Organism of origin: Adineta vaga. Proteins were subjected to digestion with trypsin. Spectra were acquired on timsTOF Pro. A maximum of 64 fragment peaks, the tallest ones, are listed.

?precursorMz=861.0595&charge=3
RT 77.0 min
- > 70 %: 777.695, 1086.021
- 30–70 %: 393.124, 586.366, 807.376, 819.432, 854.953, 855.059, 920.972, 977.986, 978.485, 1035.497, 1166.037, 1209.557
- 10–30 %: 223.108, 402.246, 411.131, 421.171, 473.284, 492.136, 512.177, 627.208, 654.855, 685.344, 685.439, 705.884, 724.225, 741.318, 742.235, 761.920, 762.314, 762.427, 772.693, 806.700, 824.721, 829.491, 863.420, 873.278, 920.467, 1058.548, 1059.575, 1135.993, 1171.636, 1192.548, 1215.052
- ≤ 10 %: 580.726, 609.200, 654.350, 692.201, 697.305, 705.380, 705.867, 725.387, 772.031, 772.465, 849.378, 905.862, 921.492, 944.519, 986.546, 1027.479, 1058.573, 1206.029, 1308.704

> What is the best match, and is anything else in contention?
YSC[Carbamidomethyl]TDDMADLTHLNDGSVLANLR
Assignment confidence: firm
Other possibilities: none found

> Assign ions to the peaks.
{"a2": 223.108, "b3-18": 393.124, "y3": 402.246, "b3": 411.131, "y4": 473.284, "int. C[Carbamidomethyl]TDD": 492.136, "b4": 512.177, "y5": 586.366, "b5-18": 609.200, "b5": 627.208, "y12^2": 654.855, "y6": 685.439, "y13^2": 705.380, "b6-18": 724.225, "b6": 742.235, "y14^2": 761.920, "b13^2": 762.314, "y14^2 M+1": 762.427, "y7": 772.465, "y21^3": 777.695, "y22^3": 806.700, "y15^2": 819.432, "y8": 829.491, "y16^2": 854.953, "prec-18^3": 855.059, "b7": 873.278, "y17^2": 920.467, "y17^2 M+1": 920.972, "y9": 944.519, "y18^2": 977.986, "y18^2 M+1": 978.485, "y19^2": 1035.497, "y10": 1058.548, "y20^2": 1086.021, "y21^2": 1166.037, "y11": 1171.636, "y22^2": 1209.557, "y12": 1308.704}